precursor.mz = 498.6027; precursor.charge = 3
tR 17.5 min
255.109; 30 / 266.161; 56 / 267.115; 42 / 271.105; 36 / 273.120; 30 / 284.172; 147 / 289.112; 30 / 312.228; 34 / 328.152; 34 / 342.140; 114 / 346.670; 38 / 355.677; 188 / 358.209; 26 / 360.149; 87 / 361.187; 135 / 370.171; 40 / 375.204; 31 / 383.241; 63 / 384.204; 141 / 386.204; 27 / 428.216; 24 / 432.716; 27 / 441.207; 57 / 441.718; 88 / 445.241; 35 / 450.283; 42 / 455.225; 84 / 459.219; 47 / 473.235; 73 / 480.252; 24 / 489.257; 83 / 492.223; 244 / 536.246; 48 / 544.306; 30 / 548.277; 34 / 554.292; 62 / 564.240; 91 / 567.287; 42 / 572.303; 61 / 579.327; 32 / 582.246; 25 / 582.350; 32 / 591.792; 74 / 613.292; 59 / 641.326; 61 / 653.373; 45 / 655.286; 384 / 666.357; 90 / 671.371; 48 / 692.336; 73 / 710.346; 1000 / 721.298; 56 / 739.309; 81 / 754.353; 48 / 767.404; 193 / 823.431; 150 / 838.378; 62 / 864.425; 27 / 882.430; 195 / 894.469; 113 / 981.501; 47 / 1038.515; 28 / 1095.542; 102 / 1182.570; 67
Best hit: VIVSGGSALPDDVHK
Chance of being right: 99%
Alternatives: none found
Formula: C65H108N18O22
Mass error: -1.5 ppm
Matched intensity: 45%
Cleavages seen: 11 of 14
Protein: Long-chain-fatty-acid CoA ligase (MXAN_1528, Q1DC43)
Taxon: Myxococcus xanthus
Fragment ions:
| m/z | ion |
|---|---|
| 284.172 | y2 +HK |
| 383.241 | y3 +V |
| 613.292 | y5 +DD |
| 710.346 | y6 +P |
| 355.677 | y6++ |
| 823.431 | y7 +L |
| 894.469 | y8 +A |
| 981.501 | y9 +S |
| 1038.515 | y10 +G |
| 1095.542 | y11 +G |
| 548.277 | y11++ |
| 1182.570 | y12 +S |
| 591.792 | y12++ |
| 641.326 | y13++ +V |
| 312.228 | b3 +VIV |
| 671.371 | b8 |
| 266.161 | y2-H2O |
| 480.252 | y4-H2O |
| 692.336 | y6-H2O |
| 346.670 | y6-H2O++ |
| 273.120 | int(GGSA) |
| 289.112 | int(SGGS) |
| 564.240 | int(PDDVH) |
Another precursor seems to contribute: MKDGGYSVYMEGR [z=3] - y4 492.223, y5 655.286, b7 739.309, y6 754.353, b8 838.378

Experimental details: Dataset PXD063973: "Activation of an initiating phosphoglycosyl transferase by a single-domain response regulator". The sample analysed here came from Myxococcus xanthus DK 1622. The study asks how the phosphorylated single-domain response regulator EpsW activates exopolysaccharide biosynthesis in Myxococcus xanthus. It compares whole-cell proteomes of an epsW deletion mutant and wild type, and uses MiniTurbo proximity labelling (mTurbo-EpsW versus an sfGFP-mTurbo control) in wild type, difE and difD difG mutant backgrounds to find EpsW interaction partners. Recorded for this sample: strain: DK1622 background; material: cells. Proteolytic enzyme: trypsin. Acquired on Orbitrap Exploris 480 with HCD.